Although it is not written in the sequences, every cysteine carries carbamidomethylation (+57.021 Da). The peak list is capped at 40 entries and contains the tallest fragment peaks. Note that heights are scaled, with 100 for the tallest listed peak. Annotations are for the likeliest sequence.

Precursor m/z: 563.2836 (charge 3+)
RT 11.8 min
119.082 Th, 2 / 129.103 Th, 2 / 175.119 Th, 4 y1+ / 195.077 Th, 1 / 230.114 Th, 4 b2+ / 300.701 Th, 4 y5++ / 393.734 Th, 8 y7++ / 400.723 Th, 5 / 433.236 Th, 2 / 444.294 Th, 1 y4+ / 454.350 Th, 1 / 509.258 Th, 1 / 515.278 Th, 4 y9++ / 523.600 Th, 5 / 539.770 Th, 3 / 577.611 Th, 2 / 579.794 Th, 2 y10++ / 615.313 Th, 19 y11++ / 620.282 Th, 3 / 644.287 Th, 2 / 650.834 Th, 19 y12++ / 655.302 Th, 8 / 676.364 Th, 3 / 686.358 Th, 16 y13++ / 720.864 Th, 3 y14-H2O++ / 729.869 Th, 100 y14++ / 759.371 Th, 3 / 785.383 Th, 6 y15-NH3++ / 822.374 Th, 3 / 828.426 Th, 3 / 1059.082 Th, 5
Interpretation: TQSAAAEQDADRGLVR (99%)
Modified residues: none
Formula: C67H114N24O27
Calculated mass: 1686.8285 Da
Precursor mass error: +0.3 ppm
Cleavages seen: 10 of 15
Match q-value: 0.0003
Order taken from the database: T1-Q2, Q8-D9, A10-D11, G13-V15

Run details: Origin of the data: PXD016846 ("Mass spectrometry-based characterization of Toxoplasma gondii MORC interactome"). Organisms in this study: Toxoplasma gondii RH and Toxoplasma gondii PRU. Anti-FLAG M2 affinity purification of HA-Flag-MORC from parasite extracts, FLAG peptide elution, optional Superose 6 size exclusion, gel bands excised, in-gel trypsin digestion, nanoLC C18 25-min gradient, Orbitrap Velos Pro (RH) or Q Exactive Plus (Pru) MS/MS. Recorded for this sample: genotype: HA-Flag-tagged MORC, ku80 knockout; material: parasite cell extract, affinity purified eluate gel band; treatment: anti-FLAG pull-down of MORC. Digestion was done with trypsin.